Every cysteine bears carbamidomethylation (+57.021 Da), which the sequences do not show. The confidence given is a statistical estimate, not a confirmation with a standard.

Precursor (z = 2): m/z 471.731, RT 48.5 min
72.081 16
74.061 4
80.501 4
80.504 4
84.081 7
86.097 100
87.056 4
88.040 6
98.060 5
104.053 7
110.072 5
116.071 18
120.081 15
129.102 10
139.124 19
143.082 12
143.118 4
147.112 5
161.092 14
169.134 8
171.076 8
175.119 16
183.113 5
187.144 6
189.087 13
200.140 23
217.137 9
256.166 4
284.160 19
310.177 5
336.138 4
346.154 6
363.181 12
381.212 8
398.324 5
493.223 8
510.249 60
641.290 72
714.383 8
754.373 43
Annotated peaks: imm T at 74.06; imm L/I at 86.10; imm M at 104.05; imm F at 120.08; a2 at 161.09; b2-H2O at 171.08; y1 at 175.12; b2 at 189.09; b3-H2O at 284.16; internal MFG at 336.14; y3-NH3 at 346.15; y3 at 363.18; y4-NH3 at 493.22; y4 at 510.25; y5 at 641.29; y6 at 754.37
Proposed sequence: STLMFGMR (confidence 99%)
PTMs: none
Formula: C40H67N11O11S2
Calculated monoisotopic mass: 941.4463 Da
Matched intensity: 66%
Bonds covered: 5 of 7
Protein's organism: Schistosoma mansoni
Order not fixed by the main ion series: S1-T2, G6-M7

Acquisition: The sample originates from Schistosoma mansoni. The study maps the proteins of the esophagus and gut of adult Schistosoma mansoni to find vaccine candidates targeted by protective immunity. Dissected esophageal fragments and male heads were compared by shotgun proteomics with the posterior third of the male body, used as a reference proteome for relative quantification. Enzyme used for proteolysis: trypsin.